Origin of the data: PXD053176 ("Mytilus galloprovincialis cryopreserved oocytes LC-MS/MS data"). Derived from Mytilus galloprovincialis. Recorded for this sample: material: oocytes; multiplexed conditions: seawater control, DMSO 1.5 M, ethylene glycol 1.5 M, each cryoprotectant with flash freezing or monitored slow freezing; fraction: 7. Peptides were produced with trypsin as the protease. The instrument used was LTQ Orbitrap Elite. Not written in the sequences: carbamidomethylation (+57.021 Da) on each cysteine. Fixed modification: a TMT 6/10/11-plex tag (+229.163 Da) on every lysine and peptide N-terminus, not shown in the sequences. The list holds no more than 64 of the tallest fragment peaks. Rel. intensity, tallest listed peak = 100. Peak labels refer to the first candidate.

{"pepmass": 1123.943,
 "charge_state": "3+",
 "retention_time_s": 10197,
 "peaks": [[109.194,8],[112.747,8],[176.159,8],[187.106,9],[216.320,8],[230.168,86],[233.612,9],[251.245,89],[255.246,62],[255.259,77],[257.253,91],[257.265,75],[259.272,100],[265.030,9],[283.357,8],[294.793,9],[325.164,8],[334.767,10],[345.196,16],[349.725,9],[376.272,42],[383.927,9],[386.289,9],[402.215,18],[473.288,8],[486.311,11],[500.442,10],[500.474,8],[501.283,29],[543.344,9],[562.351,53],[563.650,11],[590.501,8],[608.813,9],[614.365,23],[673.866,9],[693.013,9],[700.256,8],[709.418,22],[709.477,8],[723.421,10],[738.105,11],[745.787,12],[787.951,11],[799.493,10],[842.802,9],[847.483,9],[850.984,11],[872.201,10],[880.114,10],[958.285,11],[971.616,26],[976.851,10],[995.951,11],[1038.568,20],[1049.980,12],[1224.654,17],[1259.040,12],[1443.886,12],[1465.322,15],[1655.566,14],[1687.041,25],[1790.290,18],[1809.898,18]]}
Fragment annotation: 376.272 (y(1)+), 562.351 (y(2)+), 709.418 (y(3)+), 1038.568 (y(6)+), 345.196 (b(1)+), 402.215 (b(2)+), 501.283 (b(3)+), 614.365 (b(4)+), 971.616 (b(5)+), 486.311 (b(5)++), 850.984 (b(12)++), 473.288 (a(3)+), 230.168 (tag ion)
Best match: DGVLKPSTTNTQNLSMSVSELFWK
P(correct): 0.90
Chemical formula: C142[13C]12H248N33[15N]3O45S | Intensity explained: 27% | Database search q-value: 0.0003 | Protein match: Dynamin-like GTPase OPA1, mitochondrial (MGAL_10B027075, A0A8B6HEG0) | Protein positions: 305-328 | Organism: Mytilus galloprovincialis | Residues whose order the peaks leave open: P6-Q12, N13-V18, S19-L21